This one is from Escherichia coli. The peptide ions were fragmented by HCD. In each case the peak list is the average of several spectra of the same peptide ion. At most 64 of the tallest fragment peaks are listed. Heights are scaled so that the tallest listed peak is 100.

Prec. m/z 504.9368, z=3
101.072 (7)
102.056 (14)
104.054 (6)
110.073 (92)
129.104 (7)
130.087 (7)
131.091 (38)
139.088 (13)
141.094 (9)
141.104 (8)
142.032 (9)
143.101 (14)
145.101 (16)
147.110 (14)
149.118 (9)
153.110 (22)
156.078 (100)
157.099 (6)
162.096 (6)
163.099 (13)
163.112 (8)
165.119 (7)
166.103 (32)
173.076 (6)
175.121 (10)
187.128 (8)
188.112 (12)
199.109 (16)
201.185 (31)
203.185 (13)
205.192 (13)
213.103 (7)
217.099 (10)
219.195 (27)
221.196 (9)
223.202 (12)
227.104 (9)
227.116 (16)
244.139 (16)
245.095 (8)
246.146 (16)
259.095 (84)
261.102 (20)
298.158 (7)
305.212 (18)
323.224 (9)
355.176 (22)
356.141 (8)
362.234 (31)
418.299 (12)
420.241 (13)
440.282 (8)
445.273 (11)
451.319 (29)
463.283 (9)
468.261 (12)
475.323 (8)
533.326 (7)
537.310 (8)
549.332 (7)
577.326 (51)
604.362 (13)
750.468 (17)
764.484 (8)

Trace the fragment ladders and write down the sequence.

The uncharged mass of the precursor at m/z 504.9368 (3+) is 1511.789 Da.

y series | from C-terminus | start H2O + H+ (19.018):
y1 156.078: +137.060 = H
y2 227.116: +71.038 = A
y3 298.158: +71.042 = A
y4 355.176: +57.018 = G
y5 468.261: +113.085 = L/I
Interval from the last y ion to the full peptide (MH+): 1044.53 = a gap of unknown composition

b ions: N-terminus first, starting mass one proton (1.007):
b1 362.234: +361.227 = G with the terminal +304.21
b2 463.283: +101.049 = T
b3 577.326: +114.043 = N

The complement of y 468.261 lies 468.22 from b 577.326: a gap of unknown composition

That gives [+304.2054]-GTN[gap 468.22]LGAAH; these steps do not settle the rest. Leu and Ile weigh the same, so both are written L.

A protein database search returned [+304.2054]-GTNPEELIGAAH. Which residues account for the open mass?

468.22 Da is PEEL, whose residues add up to 468.222.
Its calculated mass is 1511.789 Da, and the precursor gives 1511.789.

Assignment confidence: confident
Peaks accounted for: {"156.078": "y1+ +H", "227.116": "y2+ +A", "298.158": "y3+ +A", "355.176": "y4+ +G", "468.261": "y5+ +I", "362.234": "b1+ +[+304.2054]-G", "463.283": "b2+ +T", "577.326": "b3+ +N", "445.273": "b2-H2O+", "549.332": "a3+", "102.056": "immonium E", "110.073": "immonium H", "305.212": "intact tag"}